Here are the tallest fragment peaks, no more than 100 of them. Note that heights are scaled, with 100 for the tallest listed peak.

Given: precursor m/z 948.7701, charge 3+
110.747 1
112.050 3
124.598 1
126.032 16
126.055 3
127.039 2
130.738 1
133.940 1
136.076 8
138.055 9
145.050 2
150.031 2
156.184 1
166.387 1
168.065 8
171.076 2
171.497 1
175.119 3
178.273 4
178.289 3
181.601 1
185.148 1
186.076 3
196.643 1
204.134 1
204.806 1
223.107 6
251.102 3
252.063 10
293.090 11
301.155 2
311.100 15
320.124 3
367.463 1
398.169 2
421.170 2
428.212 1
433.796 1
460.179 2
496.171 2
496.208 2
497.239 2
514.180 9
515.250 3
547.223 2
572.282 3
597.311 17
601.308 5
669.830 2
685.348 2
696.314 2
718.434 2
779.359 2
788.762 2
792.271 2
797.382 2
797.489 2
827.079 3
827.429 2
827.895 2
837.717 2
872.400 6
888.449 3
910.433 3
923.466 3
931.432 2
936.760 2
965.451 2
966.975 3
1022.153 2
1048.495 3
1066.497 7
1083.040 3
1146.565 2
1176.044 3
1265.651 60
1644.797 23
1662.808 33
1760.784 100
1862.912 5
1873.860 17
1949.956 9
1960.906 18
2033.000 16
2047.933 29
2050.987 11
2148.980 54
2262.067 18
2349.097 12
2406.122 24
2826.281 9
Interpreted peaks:
mz,ion
136.076,immonium Y
175.119,y1
223.107,a2
251.102,b2
320.124,b3-H2O
421.170,b4-H2O
496.208,b5
597.311,y5
696.314,b7
779.359,b8-H2O
888.449,y17-H3PO4 2+
1066.497,b11-H2O
1265.651,y11
1662.808,y16-H3PO4
1760.784,y16
1862.912,y18-H3PO4
1873.860,y17
1949.956,y19-H3PO4
1960.906,y18
2047.933,y19
2148.980,y20
2262.067,y21
2349.097,y22
2406.122,y23
Sequence: YSSTGSLTSSLPSGSS(+79.97)PPTHHVPTSHR, probability 85%; alternatively YSSTGSLTSSLPSGS(+79.97)SPPTHHVPTSHR, probability 10%; alternatively YSSTGSLTSSLPS(+79.97)GSSPPTHHVPTSHR, probability 5%
Positional isomers that this scan does not fully resolve.
Monoisotopic mass: 2843.2876 Da; Mass error: +0.3 ppm; Matched intensity: 63%; Cleavages seen: 12 of 26; Order not shown by the fragments: Y1-S2, S3-T4, P12-S16, P17-V22, P23-H26

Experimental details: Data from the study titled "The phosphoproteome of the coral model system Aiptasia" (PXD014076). The biological material was derived from Exaiptasia diaphana. Experimental condition: material: whole anemones; extract: TiO2 phosphopeptide enrichment after high pH fractionation. The protease here was trypsin. Multiply charged fragments may be listed at their singly charged m/z, since the data were charge-deconvoluted.